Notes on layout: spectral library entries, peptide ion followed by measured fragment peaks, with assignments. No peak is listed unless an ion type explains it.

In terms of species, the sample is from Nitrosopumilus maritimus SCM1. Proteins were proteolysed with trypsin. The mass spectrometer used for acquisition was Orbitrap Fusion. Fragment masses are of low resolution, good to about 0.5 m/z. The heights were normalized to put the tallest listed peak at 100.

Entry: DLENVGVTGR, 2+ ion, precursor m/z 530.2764
157.1 (10) (y1-H2O); 175.1 (17) (y1); 201.2 (80) (a2); 229.2 (31) (b2); 232.2 (16) (y2); 333.2 (24) (y3); 358.2 (11) (b3); 416.3 (9) (y8 2+); 455.3 (10) (b4-NH3); 472.2 (11) (b4);
489.3 (100) (y5); 490.3 (29) (y5 M+1); 571.3 (11) (b5); 588.4 (23) (y6); 702.4 (39) (y7); 703.4 (17) (y7 M+1); 710.4 (18) (b7-NH3); 831.5 (38) (y8); 832.5 (16) (y8 M+1)
How sure: 99%

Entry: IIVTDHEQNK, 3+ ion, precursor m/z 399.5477
110.1 (35) (imm H); 129.2 (86) (y1-H2O); 147.1 (42) (y1); 199.2 (100) (a2); 227.2 (23) (b2); 244.2 (14) (y2-NH3); 261.2 (15) (y2); 328.2 (22) (y5 2+); 372.3 (21) (y3-NH3); 385.7 (15) (y6 2+);
436.2 (35) (y7 2+); 485.8 (33) (y8 2+); 500.3 (22) (y4-H2O); 518.3 (20) (y4); 655.3 (27) (y5); 770.4 (29) (y6); 771.4 (11) (y6 M+1); 854.4 (13) (y7-NH3); 871.4 (50) (y7); 872.4 (23) (y7 M+1)
How sure: 99%

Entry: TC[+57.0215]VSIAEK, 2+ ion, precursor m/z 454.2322
129.1 (55) (y1-H2O); 147.1 (30) (y1); 234.1 (17) (a2); 244.2 (14) (b2-H2O); 258.2 (21) (y2-H2O); 262.2 (49) (b2); 276.2 (19) (y2); 347.2 (44) (y3); 361.3 (6) (b3); 403.8 (9) (y7 2+);
445.3 (5) (prec-H2O 2+); 460.3 (16) (y4); 547.4 (74) (y5); 548.4 (22) (y5 M+1); 646.4 (100) (y6); 647.4 (40) (y6 M+1); 806.4 (21) (y7); 807.5 (10) (y7 M+1)
How sure: 99%

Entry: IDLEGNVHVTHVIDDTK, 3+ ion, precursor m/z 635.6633
147.0 (34) (y1); 201.2 (86) (a2); 229.1 (98) (b2); 248.2 (86) (y2); 471.2 (50) (b4); 478.1 (39) (y4); 515.3 (51) (b14 3+); 632.4 (88) (y11 2+); 690.3 (40) (y6); 717.9 (72) (y13 2+);
782.4 (66) (y14 2+); 839.0 (67) (y15 2+); 896.5 (100) (y16 2+)
How sure: 99%